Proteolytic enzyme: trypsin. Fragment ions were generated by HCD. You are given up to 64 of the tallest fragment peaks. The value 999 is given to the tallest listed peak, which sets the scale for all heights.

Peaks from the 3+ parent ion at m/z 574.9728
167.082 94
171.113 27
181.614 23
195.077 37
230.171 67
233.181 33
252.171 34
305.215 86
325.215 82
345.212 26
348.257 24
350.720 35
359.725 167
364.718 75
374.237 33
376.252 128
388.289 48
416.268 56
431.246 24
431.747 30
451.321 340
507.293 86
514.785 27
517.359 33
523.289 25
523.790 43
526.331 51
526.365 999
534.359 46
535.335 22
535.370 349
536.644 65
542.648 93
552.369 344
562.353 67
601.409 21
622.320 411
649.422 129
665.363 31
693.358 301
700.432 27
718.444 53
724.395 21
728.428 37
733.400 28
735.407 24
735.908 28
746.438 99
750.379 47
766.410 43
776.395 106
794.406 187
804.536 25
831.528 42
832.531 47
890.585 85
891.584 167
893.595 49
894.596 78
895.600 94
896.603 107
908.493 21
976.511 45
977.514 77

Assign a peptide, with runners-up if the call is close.
(tmtpro)-AMDATLS(ph)PTK(tmtpro)
P(correct): 0.99
Close rivals: none

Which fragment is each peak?
305.215 = whole tag, 325.215 = y3^2, 348.257 = a1, 359.725 = y4-H3PO4^2, 376.252 = b1, 416.268 = y5-H3PO4^2, 451.321 = y1, 507.293 = b2, 534.359 = y2-H2O, 552.369 = y2, 622.320 = b3, 649.422 = y3, 665.363 = a4, 693.358 = b4, 718.444 = y4-H3PO4, 766.410 = a5, 776.395 = b5-H2O, 794.406 = b5, 831.528 = y5-H3PO4, 976.511 = b7-H3PO4

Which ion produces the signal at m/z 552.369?
That's y2 at m/z 552.369, in other words the last 2 residues (TK), charge 1+.

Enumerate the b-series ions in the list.
b1, b2, b3, b4 and b5.

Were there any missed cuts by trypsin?
No missed sites.

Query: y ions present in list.
y1, y2 and y3.